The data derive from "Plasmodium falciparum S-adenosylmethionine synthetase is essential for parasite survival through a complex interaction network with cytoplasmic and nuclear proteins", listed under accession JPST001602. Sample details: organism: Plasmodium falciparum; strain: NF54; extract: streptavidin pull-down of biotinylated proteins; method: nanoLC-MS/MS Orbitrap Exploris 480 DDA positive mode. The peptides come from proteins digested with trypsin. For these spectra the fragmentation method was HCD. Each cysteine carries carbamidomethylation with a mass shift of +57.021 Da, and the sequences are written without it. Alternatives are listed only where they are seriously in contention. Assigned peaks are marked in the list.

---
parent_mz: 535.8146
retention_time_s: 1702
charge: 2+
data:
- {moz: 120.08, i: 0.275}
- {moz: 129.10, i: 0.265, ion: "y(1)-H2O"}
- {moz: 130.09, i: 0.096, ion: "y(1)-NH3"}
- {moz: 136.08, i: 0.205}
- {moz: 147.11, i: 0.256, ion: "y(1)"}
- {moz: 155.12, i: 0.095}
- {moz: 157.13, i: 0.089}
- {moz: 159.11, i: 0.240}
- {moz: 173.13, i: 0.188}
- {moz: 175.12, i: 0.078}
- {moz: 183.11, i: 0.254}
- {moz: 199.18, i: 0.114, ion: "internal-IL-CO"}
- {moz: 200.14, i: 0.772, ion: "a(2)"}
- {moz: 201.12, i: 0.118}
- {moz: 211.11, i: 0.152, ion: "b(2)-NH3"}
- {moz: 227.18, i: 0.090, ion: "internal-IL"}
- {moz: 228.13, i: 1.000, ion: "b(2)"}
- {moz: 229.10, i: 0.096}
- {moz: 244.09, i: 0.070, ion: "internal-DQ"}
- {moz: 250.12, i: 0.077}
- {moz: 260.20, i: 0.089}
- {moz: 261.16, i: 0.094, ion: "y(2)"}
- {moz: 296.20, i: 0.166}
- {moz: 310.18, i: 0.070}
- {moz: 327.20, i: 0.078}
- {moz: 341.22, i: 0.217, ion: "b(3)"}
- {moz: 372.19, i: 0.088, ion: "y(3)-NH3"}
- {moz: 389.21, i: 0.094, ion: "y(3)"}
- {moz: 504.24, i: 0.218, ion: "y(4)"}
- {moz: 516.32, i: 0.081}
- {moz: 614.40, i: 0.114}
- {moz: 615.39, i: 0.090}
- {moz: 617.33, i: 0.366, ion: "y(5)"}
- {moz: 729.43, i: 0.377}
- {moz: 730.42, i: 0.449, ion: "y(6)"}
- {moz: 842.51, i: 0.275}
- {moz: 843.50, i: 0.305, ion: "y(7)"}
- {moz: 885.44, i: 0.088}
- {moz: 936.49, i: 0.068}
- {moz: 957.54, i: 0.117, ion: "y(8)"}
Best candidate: LNILLDQNK
Reliability: 99%
Chemical formula: C47H83N13O15
Error: +1.4 ppm
Share of listed intensity explained: 60%
Backbone bonds with an ion: 8 of 8
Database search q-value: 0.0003